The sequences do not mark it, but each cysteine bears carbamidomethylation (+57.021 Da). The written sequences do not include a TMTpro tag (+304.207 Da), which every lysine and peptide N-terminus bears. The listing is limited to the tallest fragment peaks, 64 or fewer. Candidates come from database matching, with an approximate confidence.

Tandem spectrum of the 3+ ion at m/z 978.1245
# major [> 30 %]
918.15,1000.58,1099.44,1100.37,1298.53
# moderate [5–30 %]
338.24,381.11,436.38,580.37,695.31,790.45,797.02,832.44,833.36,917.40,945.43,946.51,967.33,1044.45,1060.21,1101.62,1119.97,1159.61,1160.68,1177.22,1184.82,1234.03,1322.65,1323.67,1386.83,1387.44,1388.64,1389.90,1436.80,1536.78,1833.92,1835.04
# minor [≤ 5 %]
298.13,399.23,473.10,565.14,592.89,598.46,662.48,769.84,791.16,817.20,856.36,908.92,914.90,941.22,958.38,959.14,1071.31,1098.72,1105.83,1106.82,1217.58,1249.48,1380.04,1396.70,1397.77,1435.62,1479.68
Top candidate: MECCDVPAETLYDVLHDIEYR
Conf.: 99%
Not ruled out: nothing close
Modifications: only the fixed ones
Calculated monoisotopic mass: 2931.3414 Da
Explained intensity: 69%
Bond coverage: 15 of 20
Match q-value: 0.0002
From protein: START domain-containing protein 10 (Stard10, Q9JMD3)
Organism: Mus musculus
Order not shown by the fragments: C3-D5, P7-E9, Y20-R21
Assignments: 338.24 = y2 | 436.38 = b1 | 695.31 = y5 | 790.45 = y19^3 | 797.02 = b11-H2O^2 | 832.44 = y6 | 833.36 = y6+i | 917.40 = y15^2 | 945.43 = y7 | 946.51 = y7+i | 967.33 = y16^2 | 1000.58 = b5 | 1044.45 = y8 | 1099.44 = b6 | 1100.37 = b6+i | 1159.61 = y9 | 1177.22 = b17^2 | 1184.82 = y19^2 | 1234.03 = b18^2 | 1298.53 = b19^2 | 1322.65 = y10 | 1323.67 = y10+i | 1396.70 = b9 | 1435.62 = y11 | 1479.68 = b10-H2O | 1536.78 = y12 | 1833.92 = y15

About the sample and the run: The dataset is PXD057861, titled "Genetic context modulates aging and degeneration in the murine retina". The sample analysed here came from Mus musculus. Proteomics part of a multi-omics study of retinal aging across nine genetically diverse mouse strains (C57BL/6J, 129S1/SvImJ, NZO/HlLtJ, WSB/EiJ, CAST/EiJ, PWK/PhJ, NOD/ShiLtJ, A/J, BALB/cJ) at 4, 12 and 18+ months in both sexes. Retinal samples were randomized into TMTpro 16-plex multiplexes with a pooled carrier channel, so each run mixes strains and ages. Conditions of this sample: material: retina; mixed conditions: nine mouse strains at 4, 12 and 18 months, both sexes, plus pooled carrier channel. Digestion was done with trypsin. The instrument was Orbitrap Eclipse, and the fragmentation method was CID. The fragment scans are low resolution (about ±0.5 m/z).